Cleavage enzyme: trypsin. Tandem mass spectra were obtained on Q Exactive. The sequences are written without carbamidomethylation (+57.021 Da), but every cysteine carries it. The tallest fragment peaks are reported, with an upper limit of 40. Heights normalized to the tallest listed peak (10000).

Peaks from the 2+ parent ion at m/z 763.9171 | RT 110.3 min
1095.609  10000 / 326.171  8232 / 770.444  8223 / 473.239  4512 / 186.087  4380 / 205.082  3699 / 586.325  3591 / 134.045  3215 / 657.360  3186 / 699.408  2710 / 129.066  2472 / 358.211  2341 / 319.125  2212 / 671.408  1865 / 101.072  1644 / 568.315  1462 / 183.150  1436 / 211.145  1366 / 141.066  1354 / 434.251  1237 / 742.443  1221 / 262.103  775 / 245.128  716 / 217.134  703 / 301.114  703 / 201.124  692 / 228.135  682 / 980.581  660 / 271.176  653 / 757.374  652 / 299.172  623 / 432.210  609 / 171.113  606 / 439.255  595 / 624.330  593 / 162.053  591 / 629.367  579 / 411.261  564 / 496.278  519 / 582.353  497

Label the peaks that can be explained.
101.072 [internal GA-CO] | 129.066 [internal GA] | 134.045 [y1] | 171.113 [internal IG] | 183.150 [a2] | 186.087 [internal GGA] | 205.082 [y2] | 211.145 [b2] | 217.134 [internal PF-CO] | 228.135 [internal IGG] | 245.128 [internal PF] | 262.103 [y3] | 299.172 [internal IGGA] | 301.114 [y4-H2O] | 319.125 [y4] | 326.171 [internal PLD] | 358.211 [b3] | 432.210 [y5] | 439.255 [internal PLDI] | 473.239 [internal PFLD] | 496.278 [internal PLDIG] | 568.315 [b5-H2O] | 586.325 [b5] | 657.360 [internal PFLDIA] | 699.408 [b6] | 757.374 [y8] | 770.444 [b7] | 980.581 [b9] | 1095.609 [b10]

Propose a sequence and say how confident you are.
LPFLDIAPLDIGGAD [0.90]

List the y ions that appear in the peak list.
y1, y2, y3, y4, y5 and y8.